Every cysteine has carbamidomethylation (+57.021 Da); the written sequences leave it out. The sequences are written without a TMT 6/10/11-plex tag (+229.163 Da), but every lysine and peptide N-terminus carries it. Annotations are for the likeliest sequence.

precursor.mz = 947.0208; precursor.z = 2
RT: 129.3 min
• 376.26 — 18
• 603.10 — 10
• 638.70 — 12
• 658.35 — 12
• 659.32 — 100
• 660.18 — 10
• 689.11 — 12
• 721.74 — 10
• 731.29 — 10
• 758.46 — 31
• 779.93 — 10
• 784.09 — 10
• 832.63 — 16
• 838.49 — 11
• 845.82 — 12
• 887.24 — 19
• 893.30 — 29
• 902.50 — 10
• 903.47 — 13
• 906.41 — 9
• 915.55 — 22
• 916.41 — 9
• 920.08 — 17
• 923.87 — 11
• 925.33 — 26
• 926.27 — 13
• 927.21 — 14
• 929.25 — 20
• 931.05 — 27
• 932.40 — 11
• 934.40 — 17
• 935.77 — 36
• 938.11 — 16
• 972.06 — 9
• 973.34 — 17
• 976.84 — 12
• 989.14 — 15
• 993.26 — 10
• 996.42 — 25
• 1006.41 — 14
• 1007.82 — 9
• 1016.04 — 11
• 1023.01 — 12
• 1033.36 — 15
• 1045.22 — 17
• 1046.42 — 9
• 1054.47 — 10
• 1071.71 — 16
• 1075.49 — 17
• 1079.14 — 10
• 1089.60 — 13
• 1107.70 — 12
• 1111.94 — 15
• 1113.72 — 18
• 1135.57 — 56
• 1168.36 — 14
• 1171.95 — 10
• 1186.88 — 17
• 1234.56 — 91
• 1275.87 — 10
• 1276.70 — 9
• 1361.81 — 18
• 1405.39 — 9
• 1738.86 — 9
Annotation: 376.26 (y1), 659.32 (y3), 758.46 (y4), 1113.72 (y7), 893.30 (b5), 1006.41 (b6), 1135.57 (b7), 1234.56 (b8), 938.11 (precursor-H2O 2+), 660.18 (y3 M+1)
Proposed sequence: CNFELLEVPWK - 0.99
Modified residues: only the fixed ones
Theoretical neutral mass: 1892.0272 Da
Matched intensity: 34%
From protein: Cystatin E/M (Cst6, Q9D1B1)
Position in protein: 126-136
Observed mass: 1892.027 Da
Residues the ladder does not order: C1-E4, P9-W10

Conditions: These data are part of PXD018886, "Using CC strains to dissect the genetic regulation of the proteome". The sample originates from Mus musculus. The digesting enzyme was trypsin. MS/MS on Orbitrap Fusion Lumos, fragmentation by CID. The fragment scans are low resolution (about ±0.5 m/z).